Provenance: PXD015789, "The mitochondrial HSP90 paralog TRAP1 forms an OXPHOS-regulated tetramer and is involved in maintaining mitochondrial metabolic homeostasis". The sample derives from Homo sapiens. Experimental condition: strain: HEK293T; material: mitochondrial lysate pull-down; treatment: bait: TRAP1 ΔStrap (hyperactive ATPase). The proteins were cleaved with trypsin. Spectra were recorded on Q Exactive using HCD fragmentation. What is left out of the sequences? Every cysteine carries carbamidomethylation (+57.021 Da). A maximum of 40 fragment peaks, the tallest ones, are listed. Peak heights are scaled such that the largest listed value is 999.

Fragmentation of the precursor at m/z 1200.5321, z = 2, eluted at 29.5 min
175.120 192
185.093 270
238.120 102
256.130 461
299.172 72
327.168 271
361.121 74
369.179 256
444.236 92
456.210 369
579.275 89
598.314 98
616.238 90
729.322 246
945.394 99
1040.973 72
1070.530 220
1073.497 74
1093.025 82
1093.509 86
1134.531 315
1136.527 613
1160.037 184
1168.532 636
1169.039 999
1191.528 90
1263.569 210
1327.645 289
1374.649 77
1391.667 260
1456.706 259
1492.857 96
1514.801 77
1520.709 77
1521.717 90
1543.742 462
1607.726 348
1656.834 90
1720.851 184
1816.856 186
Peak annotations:
175.120 → y1
185.093 → b2
238.120 → b3-18
256.130 → b3
299.172 → a4
327.168 → b4
361.121 → int(AEC)
369.179 → int(PAAE)
444.236 → y3-64
456.210 → b5
579.275 → y4
616.238 → b6
729.322 → b7
945.394 → b9
1073.497 → b10
1134.531 → y9-64
1168.532 → precursor-64^2
1169.039 → precursor-64^2 13C
1191.528 → precursor-18^2
1263.569 → y10-64
1391.667 → y11-64
1520.709 → y12-64
1521.717 → y12-64 13C
Peptide call: SPAAECLSEKETEELM[+15.9949]AWM[+15.9949]R
Match probability: 98%
Competing matches: nothing close
Modified residues: oxidation on M16 and oxidation on M19
Monoisotopic mass: 2399.0443 Da
Mass error: +2.2 ppm
Intensity explained: 61%
Source protein: Heat shock protein 75 kDa, mitochondrial (TRAP1, Q12931)
Position in protein: 568-587
Observed mass: 2399.050 Da